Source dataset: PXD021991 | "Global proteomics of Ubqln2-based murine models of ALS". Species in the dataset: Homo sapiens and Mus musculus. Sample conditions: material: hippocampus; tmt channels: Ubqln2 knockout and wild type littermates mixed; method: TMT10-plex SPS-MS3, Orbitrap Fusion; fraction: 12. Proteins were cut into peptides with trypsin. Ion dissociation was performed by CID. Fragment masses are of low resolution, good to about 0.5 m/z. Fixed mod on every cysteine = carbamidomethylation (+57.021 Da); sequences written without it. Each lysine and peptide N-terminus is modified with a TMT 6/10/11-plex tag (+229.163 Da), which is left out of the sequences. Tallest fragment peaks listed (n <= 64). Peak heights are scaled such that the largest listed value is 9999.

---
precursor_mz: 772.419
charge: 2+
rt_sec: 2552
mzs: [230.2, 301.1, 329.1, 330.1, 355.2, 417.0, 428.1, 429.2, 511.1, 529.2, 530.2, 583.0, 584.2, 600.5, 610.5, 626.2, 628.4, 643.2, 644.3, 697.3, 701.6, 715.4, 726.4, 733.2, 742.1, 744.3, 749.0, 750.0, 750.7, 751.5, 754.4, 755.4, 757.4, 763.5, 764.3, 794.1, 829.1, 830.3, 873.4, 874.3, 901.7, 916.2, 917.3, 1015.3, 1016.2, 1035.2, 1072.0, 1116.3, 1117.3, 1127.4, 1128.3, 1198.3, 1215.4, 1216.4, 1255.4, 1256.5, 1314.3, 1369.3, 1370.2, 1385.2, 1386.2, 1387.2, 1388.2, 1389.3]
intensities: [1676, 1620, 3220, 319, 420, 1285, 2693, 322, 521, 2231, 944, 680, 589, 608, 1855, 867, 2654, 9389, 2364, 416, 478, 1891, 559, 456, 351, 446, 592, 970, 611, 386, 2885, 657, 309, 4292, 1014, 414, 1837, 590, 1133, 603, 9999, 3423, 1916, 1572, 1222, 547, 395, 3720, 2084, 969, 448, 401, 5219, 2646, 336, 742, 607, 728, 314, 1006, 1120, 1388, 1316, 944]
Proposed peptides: {"VVTVSGEPEQNR": "high"}
Modified residues: only the fixed ones; Molecular formula: C62[13C]4H111N18[15N]O23; Calculated mass: 1542.8205 Da; Explained intensity: 60%; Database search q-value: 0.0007
Interpreted peaks: y3+ 417.0 | y5+ 643.2 | y7+ 829.1 | y8+ 916.2 | y9+ 1015.3 | y10+ 1116.3 | y11+ 1215.4 | b1+ 329.1 | b2+ 428.1 | b3+ 529.2 | b5+ 715.4 | b9+ 1127.4 | b10+ 1255.4 | y5-NH3+ 626.2 | y11-NH3+ 1198.3 | b3-H2O+ 511.1 | b5-H2O+ 697.3 | a1+ 301.1 | a6+ 744.3 | precursor-H2O++ 763.5 | b2+ iso1 429.2 | b3+ iso1 530.2 | y5+ iso1 644.3 | y7+ iso1 830.3 | y8+ iso1 917.3 | y9+ iso1 1016.2 | y10+ iso1 1117.3 | b9+ iso1 1128.3 | y11+ iso1 1216.4